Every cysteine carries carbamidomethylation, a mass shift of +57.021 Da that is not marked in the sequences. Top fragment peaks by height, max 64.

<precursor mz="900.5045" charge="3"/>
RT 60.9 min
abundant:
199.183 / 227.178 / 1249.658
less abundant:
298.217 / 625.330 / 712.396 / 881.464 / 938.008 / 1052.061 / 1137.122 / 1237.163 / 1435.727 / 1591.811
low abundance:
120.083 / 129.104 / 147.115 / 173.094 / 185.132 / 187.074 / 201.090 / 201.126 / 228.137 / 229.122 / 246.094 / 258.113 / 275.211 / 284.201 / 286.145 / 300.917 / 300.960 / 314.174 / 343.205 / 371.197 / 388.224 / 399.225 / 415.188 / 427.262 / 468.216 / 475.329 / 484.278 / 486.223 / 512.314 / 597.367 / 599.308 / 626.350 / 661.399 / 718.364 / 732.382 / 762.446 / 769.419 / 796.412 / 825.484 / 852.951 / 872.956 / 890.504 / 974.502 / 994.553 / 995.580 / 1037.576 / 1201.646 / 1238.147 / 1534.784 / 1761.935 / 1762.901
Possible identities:
  LLAEGIDIIGLGVGEPDFQTADSIKK [0.99]
Formula: C121H199N29O40
Calculated monoisotopic mass: 2698.4429 Da
Mass error: +18.0 ppm
Share of listed intensity explained: 85%
Bond coverage: 20 of 25
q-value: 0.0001
Protein: Aminotransferase (RAK27_17660, A0AAW9K716)
Taxon: Carnobacterium maltaromaticum
Stretches of unproven order: G14-E15, P16-D17, A21-D22, S23-I24
Ions assigned: a2 at 199.183 | b2 at 227.178 | y11 at 1249.658 | y13 at 1435.727 | y11(2+) at 625.330 | y24(2+) at 1237.163 | b3 at 298.217 | y17(2+) at 881.464 | y22(2+) at 1137.122 | y15 at 1591.811 | y20(2+) at 1052.061 | b7 at 712.396 | y18(2+) at 938.008 | y15(2+) at 796.412 | y1-H2O at 129.104 | internal-AE at 201.090 | y17 at 1761.935 | y9 at 1037.576 | y23(2+) at 1201.646 | b5 at 484.278 | y19(2+) at 994.553 | y4 at 475.329 | y7 at 762.446 | internal-AEG at 258.113 | y2 at 275.211 | y13(2+) at 718.364 | internal-LAEG at 371.197 | F immonium at 120.083 | b10 at 995.580 | internal-SI at 201.126 | b8 at 825.484 | internal-GLG at 228.137 | b4 at 427.262 | y1 at 147.115 | b6 at 597.367 | internal-LAE at 314.174 | internal-ID at 229.122 | internal-GID at 286.145 | internal-TA at 173.094 | internal-EGID at 415.188 | y16(2+) at 852.951 | internal-EG at 187.074 | internal-IIG at 284.201 | y14 at 1534.784 | y6 at 661.399 | y17-NH3(2+) at 872.956 | y8 at 890.504 | internal-LA at 185.132

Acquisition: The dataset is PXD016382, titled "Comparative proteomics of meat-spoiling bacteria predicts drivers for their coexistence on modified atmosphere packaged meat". Sample conditions: material: bacterial cells; medium: meat simulation medium; time: exponential growth phase. The protease used was trypsin. Which instrument and fragmentation? Q Exactive HF-X and HCD.